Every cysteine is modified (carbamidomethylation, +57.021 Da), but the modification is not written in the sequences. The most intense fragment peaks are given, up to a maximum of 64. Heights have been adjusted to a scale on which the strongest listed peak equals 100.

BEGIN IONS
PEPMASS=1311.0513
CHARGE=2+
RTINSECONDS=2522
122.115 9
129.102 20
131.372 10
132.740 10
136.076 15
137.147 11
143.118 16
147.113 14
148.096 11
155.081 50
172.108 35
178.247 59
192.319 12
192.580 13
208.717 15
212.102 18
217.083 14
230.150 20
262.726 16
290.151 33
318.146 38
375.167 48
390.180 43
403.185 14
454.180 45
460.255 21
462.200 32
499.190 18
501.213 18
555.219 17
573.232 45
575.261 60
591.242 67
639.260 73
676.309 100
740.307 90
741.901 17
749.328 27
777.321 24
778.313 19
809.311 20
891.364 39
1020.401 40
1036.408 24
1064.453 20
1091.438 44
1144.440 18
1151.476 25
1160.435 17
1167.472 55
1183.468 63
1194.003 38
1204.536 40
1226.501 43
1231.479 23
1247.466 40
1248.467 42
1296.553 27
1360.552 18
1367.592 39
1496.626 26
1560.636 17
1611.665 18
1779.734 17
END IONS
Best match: GLPGYGSEWNEAISSDW[Dioxidation]TGQCM[Oxidation]K (confidence 40%); else anything else (confidence 60%)
Measured neutral mass: 2620.088 Da
Peak identities: 129.102 y1-H2O | 136.076 immonium Y | 143.118 a2 | 147.113 y1 | 230.150 y2-CH4SO | 390.180 y3-CH4SO | 454.180 y3 | 575.261 y5-CH4SO | 639.260 y5 | 676.309 y6-CH4SO | 740.307 y6 | 1160.435 y9 | 1183.468 y10-CH4SO | 1247.466 y10 | 1248.467 y10 isotope | 1296.553 y11-CH4SO | 1360.552 y11 | 1367.592 y12-CH4SO | 1496.626 y13-CH4SO | 1560.636 y13

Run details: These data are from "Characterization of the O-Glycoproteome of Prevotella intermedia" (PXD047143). The sample was sourced from Prevotella intermedia ATCC 25611 = DSM 20706. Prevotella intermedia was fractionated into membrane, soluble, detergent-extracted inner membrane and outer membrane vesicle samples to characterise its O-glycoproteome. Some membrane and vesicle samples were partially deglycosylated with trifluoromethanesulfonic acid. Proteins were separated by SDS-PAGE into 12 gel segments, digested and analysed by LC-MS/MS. Sample conditions: strain: ATCC 25611. Proteins were proteolysed with trypsin. The instrument was Orbitrap Fusion Lumos.